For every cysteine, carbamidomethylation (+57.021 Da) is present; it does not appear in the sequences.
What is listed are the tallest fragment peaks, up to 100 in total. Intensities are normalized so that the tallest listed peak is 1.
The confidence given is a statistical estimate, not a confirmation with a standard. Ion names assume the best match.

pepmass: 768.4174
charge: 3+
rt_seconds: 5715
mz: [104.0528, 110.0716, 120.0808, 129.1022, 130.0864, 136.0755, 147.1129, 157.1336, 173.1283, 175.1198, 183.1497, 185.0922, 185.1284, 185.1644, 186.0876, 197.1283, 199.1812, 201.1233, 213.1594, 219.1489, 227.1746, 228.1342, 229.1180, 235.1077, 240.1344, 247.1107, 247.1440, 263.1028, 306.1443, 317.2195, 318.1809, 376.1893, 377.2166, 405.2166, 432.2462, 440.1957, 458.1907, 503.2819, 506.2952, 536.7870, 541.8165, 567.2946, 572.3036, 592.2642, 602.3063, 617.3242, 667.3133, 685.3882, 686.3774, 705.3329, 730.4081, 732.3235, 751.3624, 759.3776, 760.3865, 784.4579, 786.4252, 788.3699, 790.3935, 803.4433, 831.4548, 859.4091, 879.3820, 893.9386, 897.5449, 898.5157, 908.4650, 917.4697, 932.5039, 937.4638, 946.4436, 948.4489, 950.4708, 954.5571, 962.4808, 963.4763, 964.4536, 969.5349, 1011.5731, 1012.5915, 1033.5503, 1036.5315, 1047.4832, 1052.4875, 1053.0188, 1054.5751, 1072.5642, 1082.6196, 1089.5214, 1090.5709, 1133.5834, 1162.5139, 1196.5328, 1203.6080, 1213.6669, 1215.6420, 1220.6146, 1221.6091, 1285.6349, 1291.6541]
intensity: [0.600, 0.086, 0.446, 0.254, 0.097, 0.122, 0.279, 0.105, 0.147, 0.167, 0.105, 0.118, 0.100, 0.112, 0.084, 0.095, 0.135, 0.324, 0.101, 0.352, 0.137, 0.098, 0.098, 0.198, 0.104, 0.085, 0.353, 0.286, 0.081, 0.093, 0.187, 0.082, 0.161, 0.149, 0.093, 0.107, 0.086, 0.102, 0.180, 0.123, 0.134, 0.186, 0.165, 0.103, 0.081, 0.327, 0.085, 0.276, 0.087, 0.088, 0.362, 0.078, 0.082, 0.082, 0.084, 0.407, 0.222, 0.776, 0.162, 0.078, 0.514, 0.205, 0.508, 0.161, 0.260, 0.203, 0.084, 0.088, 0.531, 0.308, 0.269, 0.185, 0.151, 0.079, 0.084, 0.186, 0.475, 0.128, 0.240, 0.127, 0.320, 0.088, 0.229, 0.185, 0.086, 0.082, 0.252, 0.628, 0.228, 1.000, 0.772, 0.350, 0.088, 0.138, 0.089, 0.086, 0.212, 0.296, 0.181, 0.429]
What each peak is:
104.05: Imm-M
129.10: y1-H2O
130.09: y1-NH3
147.11: y1
186.09: int GGA
228.13: int LGG
317.22: y3
432.25: y4
503.28: y5
506.30: b10 2+
536.79: y11-H2O 2+
541.82: b11 2+
572.30: b5
602.31: y12-H2O 2+
617.32: y6
685.39: b6
686.38: b14 2+
730.41: y7
760.39: y16 2+
784.46: b7
831.45: y8
897.54: b8
932.50: y9
954.56: b9
1011.57: b10
1033.55: y10
1072.56: y11-H2O
1082.62: b11
1090.57: y11
1203.61: y12-H2O
1213.67: b12
1221.61: y12
Proposed sequence: TNDKIIVLGGAMGTTTLNADAVK
Probability: 0.99
Alternatives: nothing close
Theoretical neutral mass: 2302.2202 Da | Precursor mass error: +4.4 ppm | Protein match: Large ribosomal subunit protein uL10 (rplJ, Q1MIF1) | Stretches of unproven order: T1-I5, A21-V22
Probably mixed in: DFLDTSAPLQDCR [z=2] - y1 175.12, b2 263.10, b3 376.19, b5 592.26, y6 788.37, y7 859.41, y8 946.44, y9 1047.48, y10 1162.51

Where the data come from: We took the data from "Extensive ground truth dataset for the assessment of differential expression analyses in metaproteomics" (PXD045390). Proteolytic enzyme: trypsin. MS instrument: Orbitrap Exploris 480 | fragmentation: HCD.